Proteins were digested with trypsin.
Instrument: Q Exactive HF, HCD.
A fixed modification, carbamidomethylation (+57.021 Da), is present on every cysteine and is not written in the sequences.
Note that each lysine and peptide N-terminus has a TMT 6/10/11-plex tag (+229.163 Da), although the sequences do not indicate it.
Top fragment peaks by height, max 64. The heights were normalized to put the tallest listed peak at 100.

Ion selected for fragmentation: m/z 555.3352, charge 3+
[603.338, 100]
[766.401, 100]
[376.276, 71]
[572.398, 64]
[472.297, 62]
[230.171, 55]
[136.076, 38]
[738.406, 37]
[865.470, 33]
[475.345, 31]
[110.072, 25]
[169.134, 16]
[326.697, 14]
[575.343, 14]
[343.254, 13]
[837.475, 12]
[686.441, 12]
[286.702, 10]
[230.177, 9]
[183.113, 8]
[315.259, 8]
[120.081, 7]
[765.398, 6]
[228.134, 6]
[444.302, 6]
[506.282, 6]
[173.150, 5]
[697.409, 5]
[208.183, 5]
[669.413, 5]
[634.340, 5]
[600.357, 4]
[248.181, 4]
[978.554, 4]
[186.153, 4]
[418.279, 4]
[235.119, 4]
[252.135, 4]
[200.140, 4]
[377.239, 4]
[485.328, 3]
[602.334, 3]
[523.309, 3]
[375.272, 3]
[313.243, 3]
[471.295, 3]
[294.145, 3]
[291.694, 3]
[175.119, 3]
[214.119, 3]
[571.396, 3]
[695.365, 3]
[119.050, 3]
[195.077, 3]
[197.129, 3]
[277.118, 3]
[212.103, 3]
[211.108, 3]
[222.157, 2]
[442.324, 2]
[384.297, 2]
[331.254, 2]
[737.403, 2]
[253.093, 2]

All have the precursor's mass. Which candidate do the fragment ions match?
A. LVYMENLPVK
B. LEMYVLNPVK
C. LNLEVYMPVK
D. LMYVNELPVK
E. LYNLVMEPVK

The answer is LEMYVLNPVK, option B. Matching the b and y ions to the spectrum gives 7 for A, 11 for B, 5 for C, 5 for D and 5 for E.

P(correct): 0.99
Peak assignments: 376.28 -> y1, 475.35 -> y2, 572.40 -> y3, 286.70 -> y3++, 686.44 -> y4, 343.25 -> b1, 472.30 -> b2, 603.34 -> b3, 766.40 -> b4, 865.47 -> b5, 978.55 -> b6, 669.41 -> y4-NH3, 315.26 -> a1, 444.30 -> a2, 575.34 -> a3, 738.41 -> a4, 837.48 -> a5, 169.13 -> int PV-CO, 197.13 -> int PV, 200.14 -> int LN-CO, 212.10 -> int NP, 228.13 -> int LN, 136.08 -> Y immonium, 230.17 -> whole tag